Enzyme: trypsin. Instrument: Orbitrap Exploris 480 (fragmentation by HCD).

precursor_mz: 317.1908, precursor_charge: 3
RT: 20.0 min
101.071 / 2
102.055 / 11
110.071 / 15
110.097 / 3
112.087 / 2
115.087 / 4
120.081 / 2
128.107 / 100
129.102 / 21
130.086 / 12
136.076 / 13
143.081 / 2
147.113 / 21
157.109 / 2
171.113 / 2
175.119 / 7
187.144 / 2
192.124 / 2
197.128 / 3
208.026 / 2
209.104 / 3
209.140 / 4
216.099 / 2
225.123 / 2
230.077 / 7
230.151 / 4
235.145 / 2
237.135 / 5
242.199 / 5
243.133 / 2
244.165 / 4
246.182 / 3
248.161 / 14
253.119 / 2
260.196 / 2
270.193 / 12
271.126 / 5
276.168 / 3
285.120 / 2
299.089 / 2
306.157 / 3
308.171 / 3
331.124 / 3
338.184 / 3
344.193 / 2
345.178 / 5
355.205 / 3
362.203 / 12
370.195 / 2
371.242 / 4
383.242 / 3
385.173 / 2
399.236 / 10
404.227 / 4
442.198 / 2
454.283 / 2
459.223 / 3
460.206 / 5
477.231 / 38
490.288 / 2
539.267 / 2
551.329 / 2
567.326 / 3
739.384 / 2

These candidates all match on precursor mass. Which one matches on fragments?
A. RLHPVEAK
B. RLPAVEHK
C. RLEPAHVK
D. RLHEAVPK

It's C: RLEPAHVK. Matched b and y fragment ions: 2 for A, 2 for B, 9 for C and 3 for D.

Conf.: firm, 99%
Fragment assignments: 147.113 y1 | 246.182 y2 | 383.242 y3 | 192.124 y3++ | 551.329 y5 | 276.168 y5++ | 270.193 b2 | 399.236 b3 | 567.326 b5 | 129.102 y1-H2O | 130.086 y1-NH3 | 242.199 a2 | 371.242 a3 | 306.157 internal PAH | 308.171 internal AHV | 102.055 immonium E | 110.071 immonium H | 112.087 immonium R-NH3